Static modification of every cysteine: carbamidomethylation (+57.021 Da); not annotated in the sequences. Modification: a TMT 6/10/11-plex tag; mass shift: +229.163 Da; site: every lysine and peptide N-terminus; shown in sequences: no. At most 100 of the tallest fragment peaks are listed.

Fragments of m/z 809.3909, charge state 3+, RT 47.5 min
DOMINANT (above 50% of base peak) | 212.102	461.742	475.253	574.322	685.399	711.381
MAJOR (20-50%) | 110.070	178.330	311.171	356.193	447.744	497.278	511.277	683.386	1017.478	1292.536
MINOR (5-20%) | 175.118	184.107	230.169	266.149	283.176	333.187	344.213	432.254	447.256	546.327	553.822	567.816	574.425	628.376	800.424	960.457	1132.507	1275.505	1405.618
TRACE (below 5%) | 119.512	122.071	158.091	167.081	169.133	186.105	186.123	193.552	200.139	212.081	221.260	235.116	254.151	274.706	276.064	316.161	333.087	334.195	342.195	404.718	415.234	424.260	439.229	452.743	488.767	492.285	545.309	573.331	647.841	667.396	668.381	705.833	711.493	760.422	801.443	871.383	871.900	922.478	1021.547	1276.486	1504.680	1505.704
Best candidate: NMVHPNVICDGCN[Deamidated]GPVVGTR
Confidence: 0.99
Lower-ranked matches: nothing close
PTMs: deamidation on N13
Elemental formula: C97[13C]4H165N30[15N]O32S3
Theoretical neutral mass: 2425.1504 Da
Error: +0.2 ppm
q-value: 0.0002
Protein: Sequestosome-1 (SQSTM1, Q13501)
Protein positions: 120-139
Organism: Homo sapiens
Order taken from the database: P15-V16, G18-T19
Peak annotations: b3 at 574.32, y7 at 685.40, b4 at 711.38, b6++ at 461.74, int. PN at 212.10, b2 at 475.25, y10 at 1017.48, int. PNV at 311.17, b7++ at 511.28, y12 at 1292.54, a4 at 683.39, b4++ at 356.19, imm H at 110.07, y13 at 1405.62, y11 at 1132.51, y3 at 333.19, b1 at 344.21, a3 at 546.33, y4 at 432.25, a2 at 447.26, y1 at 175.12, int. PN-CO at 184.11, b8++ at 567.82, tag ion at 230.17, y8 at 800.42, y12-NH3 at 1275.51, y6 at 628.38, y9 at 960.46, b5++ at 404.72, y14 at 1504.68, y7-H2O at 667.40, b13++ at 871.38, int. CD at 276.06, y3-NH3 at 316.16, y4-NH3 at 415.23, b7 at 1021.55, int. GPV at 254.15, int. CDG at 333.09, y7-H2O++ at 334.20, b6 at 922.48, y1-NH3 at 158.09

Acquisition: The sample analysed here came from Homo sapiens. The sample: material: cultured cells. Digested with trypsin. Mass spectrometer Orbitrap Fusion Lumos, fragmentation HCD.